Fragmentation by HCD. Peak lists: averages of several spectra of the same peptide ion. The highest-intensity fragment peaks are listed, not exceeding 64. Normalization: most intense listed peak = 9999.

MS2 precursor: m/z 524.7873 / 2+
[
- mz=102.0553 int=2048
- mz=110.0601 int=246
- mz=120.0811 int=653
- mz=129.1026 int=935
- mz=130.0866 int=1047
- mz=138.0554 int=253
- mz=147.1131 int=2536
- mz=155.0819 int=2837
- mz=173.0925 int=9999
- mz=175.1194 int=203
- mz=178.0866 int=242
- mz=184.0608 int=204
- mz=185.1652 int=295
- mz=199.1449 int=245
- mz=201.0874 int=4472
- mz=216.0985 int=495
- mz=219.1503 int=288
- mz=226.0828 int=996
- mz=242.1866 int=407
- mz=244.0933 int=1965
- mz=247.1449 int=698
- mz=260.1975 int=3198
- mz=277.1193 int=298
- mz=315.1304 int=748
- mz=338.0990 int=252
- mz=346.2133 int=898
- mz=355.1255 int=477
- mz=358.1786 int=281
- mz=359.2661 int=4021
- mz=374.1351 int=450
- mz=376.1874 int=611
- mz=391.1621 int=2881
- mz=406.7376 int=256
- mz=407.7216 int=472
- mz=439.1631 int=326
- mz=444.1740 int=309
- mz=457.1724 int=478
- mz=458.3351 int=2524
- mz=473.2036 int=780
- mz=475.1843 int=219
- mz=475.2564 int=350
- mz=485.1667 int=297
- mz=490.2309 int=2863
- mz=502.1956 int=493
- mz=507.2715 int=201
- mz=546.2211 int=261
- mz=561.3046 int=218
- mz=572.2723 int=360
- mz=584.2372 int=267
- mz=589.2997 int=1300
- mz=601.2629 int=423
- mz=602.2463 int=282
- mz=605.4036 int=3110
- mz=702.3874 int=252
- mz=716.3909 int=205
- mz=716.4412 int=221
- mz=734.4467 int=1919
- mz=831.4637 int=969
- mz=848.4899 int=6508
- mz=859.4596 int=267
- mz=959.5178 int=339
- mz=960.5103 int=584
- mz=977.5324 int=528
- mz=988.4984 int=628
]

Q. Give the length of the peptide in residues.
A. It contains 9 residues.

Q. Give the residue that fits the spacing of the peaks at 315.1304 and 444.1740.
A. The gap equals 129.0436 and corresponds to glutamate (E), which has a residue mass of 129.0426.

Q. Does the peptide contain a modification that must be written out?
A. No modification to report.

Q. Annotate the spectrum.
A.
y1 +K 147.1131
y2 +L 260.1975
y3 +V 359.2661
y4 +V 458.3351
y5 +F 605.4036
y6 +E 734.4467
y7 +N 848.4899
y8 +E 977.5324
b2 +AE 201.0874
b3 +N 315.1304
b4 +E 444.1740
y1-H2O 129.1026
y1-NH3 130.0866
y2-H2O 242.1866
y6-H2O 716.4412
y7-NH3 831.4637
y8-H2O 959.5178
y8-NH3 960.5103
a2 173.0925
internal-VV 199.1449
internal-EN-CO 216.0985
internal-FV-CO 219.1503
internal-EN-H2O 226.0828
internal-EN 244.0933
internal-FV 247.1449
internal-EF 277.1193
internal-FVV 346.2133
internal-EFV-H2O 358.1786
internal-EFV 376.1874
internal-NEF 391.1621
internal-EFVV 475.2564
internal-NEFV 490.2309
imm E 102.0553
imm F 120.0811

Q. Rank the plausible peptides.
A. AENEFVVLK
Reliability: 99%

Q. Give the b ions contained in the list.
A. b2, b3 and b4.

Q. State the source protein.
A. Keratin, type II cytoskeletal 73 (KRT73, Q86Y46), residues 232 to 240 (not unique: other genes encoding it, 5).